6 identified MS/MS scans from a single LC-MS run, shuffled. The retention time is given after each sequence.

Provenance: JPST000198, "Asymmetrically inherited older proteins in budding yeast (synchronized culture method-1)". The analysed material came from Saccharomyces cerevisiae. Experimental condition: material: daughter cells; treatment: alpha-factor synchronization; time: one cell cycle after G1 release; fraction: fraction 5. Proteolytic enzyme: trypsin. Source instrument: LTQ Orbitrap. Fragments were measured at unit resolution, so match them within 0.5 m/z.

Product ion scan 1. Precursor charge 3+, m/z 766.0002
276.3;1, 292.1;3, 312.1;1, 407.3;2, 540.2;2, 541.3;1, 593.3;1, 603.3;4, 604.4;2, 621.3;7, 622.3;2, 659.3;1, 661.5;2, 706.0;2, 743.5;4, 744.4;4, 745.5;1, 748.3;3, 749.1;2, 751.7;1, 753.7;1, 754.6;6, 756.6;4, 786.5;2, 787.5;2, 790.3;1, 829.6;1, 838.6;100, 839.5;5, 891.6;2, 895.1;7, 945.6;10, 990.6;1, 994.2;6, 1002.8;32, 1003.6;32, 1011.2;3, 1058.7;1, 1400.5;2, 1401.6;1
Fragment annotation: {"292.1": "b(2)", "407.3": "b(3)", "603.3": "b(5)-H2O", "604.4": "b(5)-H2O iso1", "621.3": "b(5)", "622.3": "b(5) iso1", "754.6": "y(11)++", "838.6": "y(13)++", "945.6": "y(15)++", "994.2": "y(16)-H2O++", "1002.8": "y(16)++", "1011.2": "b(16)++"}
Best candidate: YQDTIPAWC(+57.02)THIC(+57.02)C(+57.02)VDEK (prob. 0.99)
RT: 74.0 min

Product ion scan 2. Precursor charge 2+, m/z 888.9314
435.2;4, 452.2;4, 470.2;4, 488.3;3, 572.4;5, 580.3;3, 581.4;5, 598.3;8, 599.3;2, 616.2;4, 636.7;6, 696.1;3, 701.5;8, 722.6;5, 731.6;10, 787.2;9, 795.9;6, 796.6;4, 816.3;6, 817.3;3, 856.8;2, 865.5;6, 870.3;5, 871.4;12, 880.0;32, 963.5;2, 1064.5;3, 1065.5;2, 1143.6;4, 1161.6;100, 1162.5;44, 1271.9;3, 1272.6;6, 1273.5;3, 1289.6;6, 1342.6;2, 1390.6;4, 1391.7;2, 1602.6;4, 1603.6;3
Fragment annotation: {"435.2": "y(3)", "470.2": "b(5)-H2O", "488.3": "b(5)", "572.4": "y(4)", "581.4": "y(9)++", "598.3": "b(6)-H2O", "616.2": "b(6)", "701.5": "y(5)", "731.6": "y(12)++", "787.2": "y(13)-H2O++", "795.9": "y(13)++", "816.3": "y(6)", "817.3": "y(6) iso1", "880.0": "p-H2O++", "963.5": "y(7)", "1064.5": "y(8)", "1065.5": "y(8) iso1", "1143.6": "y(9)-H2O", "1161.6": "y(9)", "1162.5": "y(9) iso1", "1272.6": "y(10)-NH3", "1273.5": "y(10)-NH3 iso1", "1289.6": "y(10)", "1342.6": "b(12)", "1390.6": "y(11)", "1391.7": "y(11) iso1", "1602.6": "b(14)", "1603.6": "b(14) iso1"}
Best candidate: SVEATQPTFDEHFIR (prob. 0.99)
RT: 68.6 min

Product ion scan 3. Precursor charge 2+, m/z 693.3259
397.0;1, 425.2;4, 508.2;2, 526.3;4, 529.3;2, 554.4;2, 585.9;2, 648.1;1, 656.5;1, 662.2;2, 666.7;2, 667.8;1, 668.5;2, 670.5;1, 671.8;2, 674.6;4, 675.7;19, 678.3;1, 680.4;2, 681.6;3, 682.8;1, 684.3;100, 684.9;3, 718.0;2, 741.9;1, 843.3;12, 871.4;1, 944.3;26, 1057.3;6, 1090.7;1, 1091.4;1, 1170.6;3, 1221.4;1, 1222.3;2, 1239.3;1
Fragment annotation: {"526.3": "b(5)-NH3", "529.3": "y(8)++", "684.3": "p-H2O++", "843.3": "y(6)", "944.3": "y(7)", "1057.3": "y(8)", "1170.6": "y(9)", "1222.3": "b(10)-NH3"}
Best candidate: QSLLTC(+57.02)EEFMK (prob. 0.99)
RT: 76.2 min

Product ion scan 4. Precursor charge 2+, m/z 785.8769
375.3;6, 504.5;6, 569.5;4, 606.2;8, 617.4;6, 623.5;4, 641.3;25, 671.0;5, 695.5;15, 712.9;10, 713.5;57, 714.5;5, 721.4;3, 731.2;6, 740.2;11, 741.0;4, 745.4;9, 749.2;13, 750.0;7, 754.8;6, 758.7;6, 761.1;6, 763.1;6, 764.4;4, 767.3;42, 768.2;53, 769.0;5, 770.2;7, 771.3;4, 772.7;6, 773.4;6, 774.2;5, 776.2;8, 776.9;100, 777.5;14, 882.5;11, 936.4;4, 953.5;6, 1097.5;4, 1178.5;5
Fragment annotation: {"375.3": "y(3)", "504.5": "y(4)", "606.2": "y(11)++", "617.4": "y(5)", "721.4": "y(13)++", "745.4": "y(6)", "776.9": "p-H2O++", "882.5": "y(7)", "953.5": "y(8)", "1097.5": "y(10)", "1178.5": "b(11)-H2O"}
Best candidate: ETENGSAHQIESIR (prob. 0.99)
RT: 42.7 min

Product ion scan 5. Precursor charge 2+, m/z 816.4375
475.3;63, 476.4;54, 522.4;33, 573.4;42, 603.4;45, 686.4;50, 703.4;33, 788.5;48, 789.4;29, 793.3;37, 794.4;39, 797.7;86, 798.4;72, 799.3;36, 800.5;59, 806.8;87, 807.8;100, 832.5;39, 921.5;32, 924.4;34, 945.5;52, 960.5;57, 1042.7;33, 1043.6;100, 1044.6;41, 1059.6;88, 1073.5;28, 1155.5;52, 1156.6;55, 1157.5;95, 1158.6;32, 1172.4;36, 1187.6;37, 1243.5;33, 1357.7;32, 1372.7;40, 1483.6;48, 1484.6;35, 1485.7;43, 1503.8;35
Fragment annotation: {"475.3": "y(4)", "573.4": "b(5)", "703.4": "y(6)", "800.5": "b(7)", "807.8": "p-H2O++", "832.5": "y(7)", "945.5": "y(8)", "1042.7": "b(9)", "1059.6": "y(9)", "1157.5": "b(10)", "1158.6": "b(10) iso1", "1172.4": "y(10)", "1243.5": "y(11)", "1357.7": "b(12)", "1372.7": "y(12)", "1485.7": "b(13)", "1503.8": "y(13)"}
Best candidate: KMEALNIELDTVQK (prob. 0.99)
RT: 71.3 min

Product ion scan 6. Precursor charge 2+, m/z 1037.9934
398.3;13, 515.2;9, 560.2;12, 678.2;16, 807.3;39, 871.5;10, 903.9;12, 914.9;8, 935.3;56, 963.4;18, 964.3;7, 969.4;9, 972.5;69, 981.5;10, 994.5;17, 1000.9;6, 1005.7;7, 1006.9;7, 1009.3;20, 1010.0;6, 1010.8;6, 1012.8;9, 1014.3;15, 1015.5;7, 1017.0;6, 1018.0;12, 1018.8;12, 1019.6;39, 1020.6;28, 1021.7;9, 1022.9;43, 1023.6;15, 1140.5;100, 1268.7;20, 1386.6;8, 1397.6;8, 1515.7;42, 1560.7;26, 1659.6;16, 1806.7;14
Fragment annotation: {"515.2": "b(4)", "560.2": "y(5)", "678.2": "b(5)", "807.3": "b(6)", "871.5": "b(14)++", "903.9": "y(15)++", "914.9": "b(15)++", "935.3": "b(7)", "963.4": "b(16)-H2O++", "969.4": "y(16)++", "972.5": "b(16)++", "1014.3": "b(8)-H2O", "1140.5": "y(10)", "1268.7": "y(11)", "1386.6": "b(11)", "1397.6": "y(12)", "1515.7": "b(12)", "1560.7": "y(13)", "1659.6": "y(14)", "1806.7": "y(15)"}
Best candidate: HMFVYEKPPKEEPESDI (prob. 0.99)
RT: 58.7 min